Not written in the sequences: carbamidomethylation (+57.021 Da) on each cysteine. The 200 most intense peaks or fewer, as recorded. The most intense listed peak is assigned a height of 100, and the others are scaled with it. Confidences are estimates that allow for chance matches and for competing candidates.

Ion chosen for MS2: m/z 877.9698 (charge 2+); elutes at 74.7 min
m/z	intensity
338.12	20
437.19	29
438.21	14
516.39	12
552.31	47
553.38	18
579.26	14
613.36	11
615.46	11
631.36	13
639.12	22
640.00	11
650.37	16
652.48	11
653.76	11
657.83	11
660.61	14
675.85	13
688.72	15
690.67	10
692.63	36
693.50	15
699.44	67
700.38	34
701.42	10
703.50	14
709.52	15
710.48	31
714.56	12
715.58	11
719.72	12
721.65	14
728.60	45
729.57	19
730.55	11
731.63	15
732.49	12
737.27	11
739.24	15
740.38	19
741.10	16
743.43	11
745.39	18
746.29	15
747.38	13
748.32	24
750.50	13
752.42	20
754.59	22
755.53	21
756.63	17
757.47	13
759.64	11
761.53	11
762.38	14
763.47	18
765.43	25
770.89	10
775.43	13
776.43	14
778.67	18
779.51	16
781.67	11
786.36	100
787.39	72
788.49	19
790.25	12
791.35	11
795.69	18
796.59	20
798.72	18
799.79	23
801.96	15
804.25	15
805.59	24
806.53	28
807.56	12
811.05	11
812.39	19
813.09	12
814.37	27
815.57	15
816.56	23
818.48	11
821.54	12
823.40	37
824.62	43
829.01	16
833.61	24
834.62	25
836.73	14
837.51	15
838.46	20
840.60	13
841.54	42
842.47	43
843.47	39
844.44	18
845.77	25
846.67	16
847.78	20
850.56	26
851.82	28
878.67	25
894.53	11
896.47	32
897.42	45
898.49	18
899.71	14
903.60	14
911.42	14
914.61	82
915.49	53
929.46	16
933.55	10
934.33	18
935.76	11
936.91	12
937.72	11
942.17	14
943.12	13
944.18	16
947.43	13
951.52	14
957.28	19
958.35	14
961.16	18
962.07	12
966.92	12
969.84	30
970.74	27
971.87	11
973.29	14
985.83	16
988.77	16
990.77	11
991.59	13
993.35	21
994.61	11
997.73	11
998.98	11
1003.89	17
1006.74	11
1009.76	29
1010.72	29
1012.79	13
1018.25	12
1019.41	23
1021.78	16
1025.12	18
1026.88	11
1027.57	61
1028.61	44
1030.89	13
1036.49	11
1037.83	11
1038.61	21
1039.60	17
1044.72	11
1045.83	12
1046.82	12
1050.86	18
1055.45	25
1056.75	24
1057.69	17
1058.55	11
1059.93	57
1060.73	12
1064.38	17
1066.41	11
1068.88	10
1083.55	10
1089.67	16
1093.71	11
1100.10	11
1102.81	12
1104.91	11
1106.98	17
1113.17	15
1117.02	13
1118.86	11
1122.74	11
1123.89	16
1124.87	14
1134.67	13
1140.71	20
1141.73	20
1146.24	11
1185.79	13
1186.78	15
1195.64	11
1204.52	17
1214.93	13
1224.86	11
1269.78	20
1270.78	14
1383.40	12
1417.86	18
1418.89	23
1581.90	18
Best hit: ASTLLELLQSFDVYR
Confidence in the match: 0.99
Molecular formula: C80H127N19O25 | Monoisotopic mass: 1753.9251 Da | Precursor error: -0.0 ppm | Neutral mass: 1753.925 Da
Ion assignments: 338.12 is y2, 437.19 is y3, 552.31 is y4, 553.38 is y4 isotope, 615.46 is b6, 699.44 is y5, 700.38 is y5 isotope, 710.48 is b7-18, 728.60 is b7, 729.57 is b7 isotope, 786.36 is y6, 841.54 is b8, 842.47 is y14^2, 914.61 is y7, 915.49 is y7 isotope, 969.84 is b9, 1027.57 is y8, 1028.61 is y8 isotope, 1038.61 is b10-18, 1056.75 is b10, 1057.69 is b10 isotope, 1140.71 is y9, 1269.78 is y10, 1270.78 is y10 isotope, 1417.86 is b13

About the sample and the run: Protein digestion was performed with trypsin. Fragment tolerance: 0.5 m/z.